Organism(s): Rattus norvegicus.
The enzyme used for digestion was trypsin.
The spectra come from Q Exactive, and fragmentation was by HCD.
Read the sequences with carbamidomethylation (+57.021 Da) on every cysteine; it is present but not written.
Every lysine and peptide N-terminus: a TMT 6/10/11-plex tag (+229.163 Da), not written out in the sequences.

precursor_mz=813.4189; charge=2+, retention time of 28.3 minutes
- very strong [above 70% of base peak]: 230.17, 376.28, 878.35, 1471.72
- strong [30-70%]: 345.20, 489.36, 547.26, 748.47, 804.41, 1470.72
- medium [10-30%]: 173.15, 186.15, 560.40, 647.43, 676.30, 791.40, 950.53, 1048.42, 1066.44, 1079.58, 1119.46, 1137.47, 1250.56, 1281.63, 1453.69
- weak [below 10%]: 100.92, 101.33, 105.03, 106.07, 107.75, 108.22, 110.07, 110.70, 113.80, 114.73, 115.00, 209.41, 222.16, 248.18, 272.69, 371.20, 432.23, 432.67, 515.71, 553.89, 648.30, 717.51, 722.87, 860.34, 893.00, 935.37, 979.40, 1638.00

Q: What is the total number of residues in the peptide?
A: A total of 11 residues.

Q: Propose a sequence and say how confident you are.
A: DSDESDTSALK
Est. probability: 99%

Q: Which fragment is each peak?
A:
230.17,tag ion
345.20,b(1)
376.28,y(1)
432.23,b(2)
489.36,y(2)
547.26,b(3)
560.40,y(3)
647.43,y(4)
648.30,a(4)
676.30,b(4)
748.47,y(5)
804.41,prec-H2O^2+
860.34,b(6)-H2O
878.35,b(6)
950.53,y(7)
979.40,b(7)
1048.42,b(8)-H2O
1066.44,b(8)
1079.58,y(8)
1119.46,b(9)-H2O
1137.47,b(9)
1250.56,b(10)
1281.63,y(10)

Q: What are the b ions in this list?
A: b1, b2, b3, b4, b6, b7, b8, b9 and b10.

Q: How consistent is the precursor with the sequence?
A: With a calculated m/z of 813.4172, the error comes to +2.1 ppm.

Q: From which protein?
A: Dedicator of cytokinesis 11 (Dock11, A0A0G2JV16), residues 672 to 682.

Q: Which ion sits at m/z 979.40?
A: mz=979.40; ion=b(7); description=the first 7 residues (DSDESDT), charge 1+